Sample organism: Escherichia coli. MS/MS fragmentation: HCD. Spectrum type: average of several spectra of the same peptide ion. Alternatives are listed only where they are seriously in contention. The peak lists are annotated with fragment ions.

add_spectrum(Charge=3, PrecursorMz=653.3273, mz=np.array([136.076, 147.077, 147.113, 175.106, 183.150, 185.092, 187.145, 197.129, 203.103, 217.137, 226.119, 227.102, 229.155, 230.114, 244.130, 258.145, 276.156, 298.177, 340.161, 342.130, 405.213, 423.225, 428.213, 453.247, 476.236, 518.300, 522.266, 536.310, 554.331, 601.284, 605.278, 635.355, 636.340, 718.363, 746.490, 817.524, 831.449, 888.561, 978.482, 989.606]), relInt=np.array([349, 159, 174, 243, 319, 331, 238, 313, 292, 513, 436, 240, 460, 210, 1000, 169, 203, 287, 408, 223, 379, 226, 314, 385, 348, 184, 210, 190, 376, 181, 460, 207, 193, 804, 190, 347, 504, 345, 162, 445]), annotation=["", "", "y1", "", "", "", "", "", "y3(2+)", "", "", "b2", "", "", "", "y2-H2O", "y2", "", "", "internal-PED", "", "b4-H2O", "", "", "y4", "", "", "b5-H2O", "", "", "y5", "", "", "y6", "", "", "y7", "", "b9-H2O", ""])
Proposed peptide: EPLTLPEDTMIIEAEEK
ID confidence: 99%
Formula: C85H140N18O32S; Calculated monoisotopic mass: 1956.9602 Da; Backbone bonds with an ion: 8 of 16